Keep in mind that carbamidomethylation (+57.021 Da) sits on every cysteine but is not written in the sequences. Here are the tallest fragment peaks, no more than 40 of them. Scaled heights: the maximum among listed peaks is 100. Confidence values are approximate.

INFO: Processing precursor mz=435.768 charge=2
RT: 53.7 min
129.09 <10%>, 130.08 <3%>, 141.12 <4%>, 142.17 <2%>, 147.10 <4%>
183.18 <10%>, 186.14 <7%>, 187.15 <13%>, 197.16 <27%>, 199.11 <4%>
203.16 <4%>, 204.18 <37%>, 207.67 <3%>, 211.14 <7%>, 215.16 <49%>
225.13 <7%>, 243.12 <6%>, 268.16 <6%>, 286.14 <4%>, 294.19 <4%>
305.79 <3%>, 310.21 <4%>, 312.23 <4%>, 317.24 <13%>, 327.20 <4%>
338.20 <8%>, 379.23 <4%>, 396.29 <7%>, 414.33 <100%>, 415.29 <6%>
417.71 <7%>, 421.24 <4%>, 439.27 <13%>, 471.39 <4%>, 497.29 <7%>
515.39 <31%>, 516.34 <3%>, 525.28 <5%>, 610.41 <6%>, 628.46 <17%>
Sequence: ELLTPLGK
ID confidence: very strong
PTMs: none; Molecular formula: C40H71N9O12; Calculated mass: 869.5222 Da; Cleavages seen: 6 of 7; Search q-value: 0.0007; Protein: DUF883 domain-containing protein (N4G62_00810, A0ABU5LLD1); Residues: 87-94
Peak identities:
129.09 <10%> = y1-H2O, 130.08 <3%> = unknown, 141.12 <4%> = unknown, 142.17 <2%> = unknown, 147.10 <4%> = y1
183.18 <10%> = unknown, 186.14 <7%> = y2-H2O, 187.15 <13%> = y2-NH3, 197.16 <27%> = unknown, 199.11 <4%> = unknown
203.16 <4%> = unknown, 204.18 <37%> = y2, 207.67 <3%> = y4 2+, 211.14 <7%> = unknown, 215.16 <49%> = a2
225.13 <7%> = b2-H2O, 243.12 <6%> = b2, 268.16 <6%> = unknown, 286.14 <4%> = unknown, 294.19 <4%> = unknown
305.79 <3%> = unknown, 310.21 <4%> = unknown, 312.23 <4%> = unknown, 317.24 <13%> = y3, 327.20 <4%> = unknown
338.20 <8%> = b3-H2O, 379.23 <4%> = unknown, 396.29 <7%> = y4-H2O, 414.33 <100%> = y4, 415.29 <6%> = y4 iso1
417.71 <7%> = unknown, 421.24 <4%> = unknown, 439.27 <13%> = b4-H2O, 471.39 <4%> = unknown, 497.29 <7%> = y5-H2O
515.39 <31%> = y5, 516.34 <3%> = y5 iso1, 525.28 <5%> = unknown, 610.41 <6%> = y6-H2O, 628.46 <17%> = y6

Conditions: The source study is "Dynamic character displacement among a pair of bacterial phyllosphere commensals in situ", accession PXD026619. The study covers Rhizobium sp. Leaf68 and Sphingomonas sp. Leaf257. Proteolysis: trypsin. Recorded with HCD fragmentation (instrument: Orbitrap Fusion). Fragment masses are of low resolution, good to about 0.5 m/z.